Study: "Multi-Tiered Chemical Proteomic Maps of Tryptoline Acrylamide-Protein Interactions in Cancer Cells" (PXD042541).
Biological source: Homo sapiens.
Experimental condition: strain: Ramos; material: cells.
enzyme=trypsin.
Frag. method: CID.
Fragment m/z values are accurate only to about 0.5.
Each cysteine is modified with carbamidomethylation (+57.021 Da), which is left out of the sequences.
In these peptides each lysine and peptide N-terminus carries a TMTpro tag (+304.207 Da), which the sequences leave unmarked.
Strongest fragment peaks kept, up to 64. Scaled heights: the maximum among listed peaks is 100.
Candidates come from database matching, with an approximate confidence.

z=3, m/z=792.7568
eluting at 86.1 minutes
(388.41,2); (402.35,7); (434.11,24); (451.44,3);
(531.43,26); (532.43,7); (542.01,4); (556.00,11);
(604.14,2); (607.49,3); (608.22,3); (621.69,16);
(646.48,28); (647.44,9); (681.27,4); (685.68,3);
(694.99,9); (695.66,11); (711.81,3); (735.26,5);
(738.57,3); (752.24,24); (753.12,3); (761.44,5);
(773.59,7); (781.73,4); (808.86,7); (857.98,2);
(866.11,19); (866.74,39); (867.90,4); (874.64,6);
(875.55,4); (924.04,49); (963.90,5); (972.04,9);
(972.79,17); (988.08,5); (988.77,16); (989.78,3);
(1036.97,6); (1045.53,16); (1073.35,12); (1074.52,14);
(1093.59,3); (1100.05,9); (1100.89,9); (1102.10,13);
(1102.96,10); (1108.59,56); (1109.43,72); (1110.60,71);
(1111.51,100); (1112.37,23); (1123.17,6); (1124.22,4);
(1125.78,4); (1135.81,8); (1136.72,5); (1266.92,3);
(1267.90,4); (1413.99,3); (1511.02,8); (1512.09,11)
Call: EKPFMFNLDDENIR
Posterior probability: 99%
Competing matches: -
PTMs: only the fixed ones | Elemental formula: C94[13C]14H168N22[15N]4O31S | Calculated mass: 2375.2441 Da | Explained intensity: 34% | Cleavages seen: 11 of 13 | From protein: Pleckstrin homology domain-containing family A member 2 (PLEKHA2, Q9HB19) | Protein's organism: Homo sapiens
What each peak is:
| m/z | ion |
|---|---|
| 866.74 | b2 |
| 646.48 | y5 |
| 531.43 | y4 |
| 752.24 | b7^2 |
| 434.11 | b2^2 |
| 866.11 | b9^2 |
| 621.69 | b5^2 |
| 1045.53 | b12^2 |
| 556.00 | b4^2 |
| 694.99 | b6^2 |
| 972.04 | y13^2 |
| 647.44 | y5 M+1 |
| 1135.81 | y9 |
| 1511.02 | y12 |
| 402.35 | y3 |
| 808.86 | b8^2 |
| 532.43 | y4 M+1 |
| 874.64 | y7 |
| 1136.72 | y9 M+1 |
| 761.44 | y6 |
| 988.08 | b11^2 |
| 875.55 | y7 M+1 |
| 867.90 | b2 M+1 |